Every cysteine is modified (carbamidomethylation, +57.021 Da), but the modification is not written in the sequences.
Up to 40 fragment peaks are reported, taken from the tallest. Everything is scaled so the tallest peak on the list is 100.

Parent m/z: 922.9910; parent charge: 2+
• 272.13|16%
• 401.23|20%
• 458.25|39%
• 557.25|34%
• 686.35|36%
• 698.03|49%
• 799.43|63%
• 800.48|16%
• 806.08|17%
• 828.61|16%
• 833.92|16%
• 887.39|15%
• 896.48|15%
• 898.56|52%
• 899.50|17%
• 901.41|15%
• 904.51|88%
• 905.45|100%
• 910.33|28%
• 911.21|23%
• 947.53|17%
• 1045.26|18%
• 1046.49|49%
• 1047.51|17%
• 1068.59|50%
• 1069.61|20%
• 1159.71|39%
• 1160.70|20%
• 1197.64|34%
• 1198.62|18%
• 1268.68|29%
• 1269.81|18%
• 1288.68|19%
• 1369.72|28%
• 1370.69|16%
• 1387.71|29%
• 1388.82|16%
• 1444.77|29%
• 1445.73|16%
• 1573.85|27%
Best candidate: YAIQTAEGLVLEVGEPR (0.99)
Elemental formula: C82H133N21O27; Mass error: -0.3 ppm; Explained intensity: 66%; Bonds covered: 12 of 16; Precursor neutral mass: 1843.967 Da; Residues the ladder does not order: Y1-A2, I3-Q4, G8-L9, P16-R17
Fragment annotation: y2 = 272.13, y3 = 401.23, y4 = 458.25, y5 = 557.25, y6 = 686.35, y7 = 799.43, y7 isotope = 800.48, y15++ = 806.08, y8 = 898.56, y8 isotope = 899.50, b9 = 947.53, b10 = 1046.49, b10 isotope = 1047.51, y10 = 1068.59, y10 isotope = 1069.61, b11 = 1159.71, b11 isotope = 1160.70, y11 = 1197.64, y11 isotope = 1198.62, y12 = 1268.68, y12 isotope = 1269.81, b12 = 1288.68, y13 = 1369.72, b13 = 1387.71, b13 isotope = 1388.82, b14 = 1444.77, b14 isotope = 1445.73, b15 = 1573.85

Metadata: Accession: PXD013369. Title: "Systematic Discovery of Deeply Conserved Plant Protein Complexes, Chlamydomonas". The specimen is from Chlamydomonas reinhardtii. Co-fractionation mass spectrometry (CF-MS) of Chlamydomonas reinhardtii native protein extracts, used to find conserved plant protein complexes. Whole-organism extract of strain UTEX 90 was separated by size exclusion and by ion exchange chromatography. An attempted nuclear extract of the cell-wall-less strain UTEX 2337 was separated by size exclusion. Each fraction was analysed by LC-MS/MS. Digestion was done with trypsin. Fragment masses are of low resolution, good to about 0.5 m/z.